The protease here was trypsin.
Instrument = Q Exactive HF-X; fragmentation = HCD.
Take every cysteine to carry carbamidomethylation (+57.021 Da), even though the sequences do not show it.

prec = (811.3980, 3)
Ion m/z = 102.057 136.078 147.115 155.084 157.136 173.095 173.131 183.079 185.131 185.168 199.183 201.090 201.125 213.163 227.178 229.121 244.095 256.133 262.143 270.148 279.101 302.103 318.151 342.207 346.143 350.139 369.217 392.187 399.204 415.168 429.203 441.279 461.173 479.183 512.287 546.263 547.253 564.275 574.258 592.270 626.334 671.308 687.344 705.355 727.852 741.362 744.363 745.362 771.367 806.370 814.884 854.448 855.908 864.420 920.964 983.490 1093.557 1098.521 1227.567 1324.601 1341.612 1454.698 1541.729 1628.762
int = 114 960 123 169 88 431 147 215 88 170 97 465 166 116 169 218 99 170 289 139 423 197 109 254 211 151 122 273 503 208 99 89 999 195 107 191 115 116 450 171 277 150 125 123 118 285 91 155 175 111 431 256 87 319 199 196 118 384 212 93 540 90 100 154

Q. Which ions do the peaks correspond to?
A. 147.115 = y1, 262.143 = y2, 399.204 = y3, 512.287 = y4, 626.334 = y5, 741.362 = y6, 854.448 = y7, 983.490 = y8, 1098.521 = y9, 1227.567 = y10, 1341.612 = y11, 671.308 = y11++, 1454.698 = y12, 727.852 = y12++, 1541.729 = y13, 771.367 = y13++, 1628.762 = y14, 814.884 = y14++, 864.420 = y15++, 920.964 = y16++, 201.090 = b2, 479.183 = b4, 592.270 = b5, 705.355 = b6, 806.370 = y14-NH3++, 855.908 = y15-NH3++, 183.079 = b2-H2O, 346.143 = b3-H2O, 461.173 = b4-H2O, 574.258 = b5-H2O, 687.344 = b6-H2O, 102.057 = a1, 173.095 = a2, 564.275 = a5, 173.131 = internal-SI-CO, 185.168 = internal-LV-CO, 199.183 = internal-LL-CO, 201.125 = internal-SI, 213.163 = internal-LV, 227.178 = internal-LL, 229.121 = internal-DL, 244.095 = internal-NE, 279.101 = internal-YD, 342.207 = internal-DLL, 350.139 = internal-AYD, 392.187 = internal-YDL, 441.279 = internal-DLLV, 136.078 = immonium Y

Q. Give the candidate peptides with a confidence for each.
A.
* EAYDLLVSSINEDELDNIHDK [99%]